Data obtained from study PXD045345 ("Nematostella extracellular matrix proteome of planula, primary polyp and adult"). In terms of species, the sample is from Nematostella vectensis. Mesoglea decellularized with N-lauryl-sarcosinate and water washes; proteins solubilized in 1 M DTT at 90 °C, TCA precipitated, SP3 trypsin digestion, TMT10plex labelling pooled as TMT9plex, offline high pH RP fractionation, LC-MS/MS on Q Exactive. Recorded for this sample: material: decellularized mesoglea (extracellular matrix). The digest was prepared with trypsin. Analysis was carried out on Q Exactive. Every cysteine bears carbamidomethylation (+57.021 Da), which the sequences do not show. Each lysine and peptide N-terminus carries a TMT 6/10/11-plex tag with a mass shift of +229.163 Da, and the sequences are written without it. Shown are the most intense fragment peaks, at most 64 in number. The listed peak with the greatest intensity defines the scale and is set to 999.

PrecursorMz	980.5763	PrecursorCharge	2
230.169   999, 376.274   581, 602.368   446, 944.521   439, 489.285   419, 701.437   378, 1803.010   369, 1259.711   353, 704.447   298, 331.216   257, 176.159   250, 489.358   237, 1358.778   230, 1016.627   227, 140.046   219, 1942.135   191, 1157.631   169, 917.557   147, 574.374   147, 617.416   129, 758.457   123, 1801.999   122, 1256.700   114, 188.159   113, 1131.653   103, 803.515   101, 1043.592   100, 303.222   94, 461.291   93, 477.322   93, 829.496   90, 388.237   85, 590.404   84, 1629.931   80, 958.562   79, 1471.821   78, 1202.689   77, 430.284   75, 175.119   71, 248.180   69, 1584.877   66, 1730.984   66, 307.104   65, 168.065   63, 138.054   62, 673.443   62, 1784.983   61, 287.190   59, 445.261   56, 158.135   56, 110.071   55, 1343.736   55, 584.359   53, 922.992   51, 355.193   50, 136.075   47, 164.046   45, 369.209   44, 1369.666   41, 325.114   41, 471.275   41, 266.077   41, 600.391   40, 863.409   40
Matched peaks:
intact tag	230.169
a(1)	303.222
b(1)	331.216
y(1)	376.274
b(2)	388.237
a(3)	461.291
b(3)-18	471.275
b(3)	489.285
y(2)	489.358
a(4)	574.374
b(4)-18	584.359
y(3)-17	600.391
b(4)	602.368
y(3)	617.416
a(5)	673.443
b(5)	701.437
y(4)	704.447
b(6)	758.457
y(5)	803.515
b(7)	829.496
y(6)	917.557
b(8)	944.521
y(7)	1016.627
b(9)	1043.592
y(8)	1131.653
b(10)	1157.631
y(9)	1202.689
b(11)	1256.700
y(10)	1259.711
b(12)	1343.736
y(11)	1358.778
b(14)	1584.877
y(14)	1629.931
Plausible peptides: {"TGTIVGADVNVSQLK": "almost certain"}
Formula: C80[13C]8H152N20[15N]2O27
Precursor error: -1.3 ppm
Share of listed intensity explained: 71%
Cleavages seen: 14 of 14
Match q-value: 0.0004
Protein: Kinesin-like protein 6 (NEMVEDRAFT_v1g245960, A7SL10)
Residues the ladder does not order: none